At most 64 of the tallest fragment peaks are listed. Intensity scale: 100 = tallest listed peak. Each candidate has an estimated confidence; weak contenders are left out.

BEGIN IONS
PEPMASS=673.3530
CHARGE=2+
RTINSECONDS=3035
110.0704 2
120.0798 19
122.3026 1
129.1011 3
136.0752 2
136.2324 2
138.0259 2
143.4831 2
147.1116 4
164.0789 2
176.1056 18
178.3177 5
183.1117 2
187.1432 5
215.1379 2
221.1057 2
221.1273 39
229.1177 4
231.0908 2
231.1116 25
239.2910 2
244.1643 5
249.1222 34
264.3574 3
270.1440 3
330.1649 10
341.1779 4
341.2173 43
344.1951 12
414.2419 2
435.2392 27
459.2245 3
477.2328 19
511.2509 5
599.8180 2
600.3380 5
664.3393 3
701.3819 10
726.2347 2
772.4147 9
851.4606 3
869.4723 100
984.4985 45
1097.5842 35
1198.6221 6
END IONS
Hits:
- FTLDPATASTPPK | firm, 99%
Elemental formula: C61H96N14O20 | Error: -0.8 ppm | Explained intensity: 89% | Bond coverage: 10 of 12 | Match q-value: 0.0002 | Precursor neutral mass: 1344.691 Da
Annotation: F immonium (120.0798); y1-H2O (129.1011); y1 (147.1116); int TL-CO (187.1432); int TL (215.1379); a2 (221.1273); int LD (229.1177); b2-H2O (231.1116); y2 (244.1643); b2 (249.1222); int PAT (270.1440); int TLD (330.1649); y3 (341.2173); b3-H2O (344.1951); y9++ (435.2392); b4-H2O (459.2245); b4 (477.2328); y12++ (599.8180); y6 (600.3380); precursor-H2O++ (664.3393); y7 (701.3819); y8 (772.4147); y9-H2O (851.4606); y9 (869.4723); y10 (984.4985); y11 (1097.5842); y12 (1198.6221)

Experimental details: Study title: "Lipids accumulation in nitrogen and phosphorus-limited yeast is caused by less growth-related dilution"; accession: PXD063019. Organisms in this study: Yarrowia lipolytica and Rhodotorula toruloides. Recorded for this sample: strain: IFO0880; material: cells; method: label-free data-dependent acquisition, Orbitrap Fusion Lumos. Protease for the digest: trypsin. Fragmentation technique: HCD.